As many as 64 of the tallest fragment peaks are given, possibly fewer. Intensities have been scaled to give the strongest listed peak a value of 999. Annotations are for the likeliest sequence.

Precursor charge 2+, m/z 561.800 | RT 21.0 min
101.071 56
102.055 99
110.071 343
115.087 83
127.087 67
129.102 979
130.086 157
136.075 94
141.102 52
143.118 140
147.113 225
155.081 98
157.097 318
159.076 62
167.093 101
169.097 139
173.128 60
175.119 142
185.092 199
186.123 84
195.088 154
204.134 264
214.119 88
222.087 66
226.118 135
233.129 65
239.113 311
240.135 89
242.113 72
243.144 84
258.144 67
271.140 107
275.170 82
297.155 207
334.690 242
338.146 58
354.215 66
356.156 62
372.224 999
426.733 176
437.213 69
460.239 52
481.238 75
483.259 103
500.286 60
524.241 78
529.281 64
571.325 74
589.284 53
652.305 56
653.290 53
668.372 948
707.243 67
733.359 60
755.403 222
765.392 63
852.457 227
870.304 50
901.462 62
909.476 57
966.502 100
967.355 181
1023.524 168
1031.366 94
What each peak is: Imm-Q at 101.07; internal-GP-CO at 127.09; a(2) at 129.10; y(1)-NH3 at 130.09; internal-PA-CO at 141.10; y(1) at 147.11; internal-GP at 155.08; b(2) at 157.10; internal-PA at 169.10; internal-PS at 185.09; a(3) at 186.12; y(2) at 204.13; b(3) at 214.12; internal-QP at 226.12; internal-GPS at 242.11; a(4) at 243.14; y(3)-NH3 at 258.14; b(4) at 271.14; y(3) at 275.17; internal-PAQ at 297.16; y(7)^2 at 334.69; y(4)-H2O at 354.22; y(4) at 372.22; y(9)^2 at 426.73; b(6)-H2O at 437.21; internal-PSPAQ at 481.24; y(5)-NH3 at 483.26; y(5) at 500.29; y(6) at 571.33; y(7) at 668.37; b(9)-H2O at 733.36; y(8) at 755.40; y(9) at 852.46; y(10) at 909.48; y(11) at 966.50; y(12) at 1023.52
Likeliest peptide: VGGGPSPAQPAGK
Estimated probability: 99%
Formula: C48H79N15O16 | Monoisotopic mass: 1121.5829 Da | Cleavages seen: 12 of 12 | Species: Homo sapiens | Neutral mass: 1121.585 Da | Residues whose order the peaks leave open: none

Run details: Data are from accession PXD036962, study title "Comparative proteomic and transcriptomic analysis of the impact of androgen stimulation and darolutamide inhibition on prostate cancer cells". Sampled organism(s): Homo sapiens. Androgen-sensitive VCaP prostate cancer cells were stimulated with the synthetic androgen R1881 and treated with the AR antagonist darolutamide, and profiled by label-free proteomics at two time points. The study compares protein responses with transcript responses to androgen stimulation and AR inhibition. Experimental condition: strain: VCaP; material: prostate cancer cell line. Proteins were proteolysed with trypsin. Peptides were fragmented with HCD and the spectra were recorded on Q Exactive Plus.